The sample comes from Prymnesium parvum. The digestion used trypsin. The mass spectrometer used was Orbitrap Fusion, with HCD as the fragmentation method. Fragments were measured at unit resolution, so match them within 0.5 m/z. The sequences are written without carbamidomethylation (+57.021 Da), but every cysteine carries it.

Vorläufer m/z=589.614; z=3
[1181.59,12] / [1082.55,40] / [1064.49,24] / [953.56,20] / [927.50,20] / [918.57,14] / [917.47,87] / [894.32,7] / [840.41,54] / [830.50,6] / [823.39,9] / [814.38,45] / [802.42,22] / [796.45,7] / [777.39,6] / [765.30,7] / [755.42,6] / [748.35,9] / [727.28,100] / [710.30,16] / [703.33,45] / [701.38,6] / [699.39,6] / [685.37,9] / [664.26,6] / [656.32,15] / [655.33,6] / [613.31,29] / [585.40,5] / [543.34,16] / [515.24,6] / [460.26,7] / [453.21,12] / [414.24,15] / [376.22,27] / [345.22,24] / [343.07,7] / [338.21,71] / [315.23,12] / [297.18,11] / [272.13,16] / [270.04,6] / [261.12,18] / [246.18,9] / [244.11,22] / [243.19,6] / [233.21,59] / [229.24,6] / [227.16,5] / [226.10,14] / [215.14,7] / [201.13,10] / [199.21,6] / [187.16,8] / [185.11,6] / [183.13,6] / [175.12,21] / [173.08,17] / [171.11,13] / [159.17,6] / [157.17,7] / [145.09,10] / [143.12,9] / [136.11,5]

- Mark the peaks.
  {"175.12": "y1", "338.21": "y2", "453.21": "y3", "613.31": "y4", "727.28": "y5", "840.41": "y6", "953.56": "y7", "1082.55": "y8", "1181.59": "y9", "655.33": "y10 2+", "748.35": "y12 2+", "173.08": "b2", "272.13": "b3", "685.37": "b7", "814.38": "b8", "927.50": "b9", "157.17": "y1-H2O", "710.30": "y5-NH3", "823.39": "y6-NH3", "1064.49": "y8-H2O", "796.45": "b8-H2O", "145.09": "a2", "244.11": "a3", "315.23": "a4", "136.11": "Imm-Y"}

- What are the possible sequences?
  DGVADKVEILNCDYR, probability 0.99

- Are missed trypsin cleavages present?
  1, C-terminal to K6.

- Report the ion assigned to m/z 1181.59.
  m/z 1181.59: y9, the last 9 residues (VEILNCDYR), charge 1+.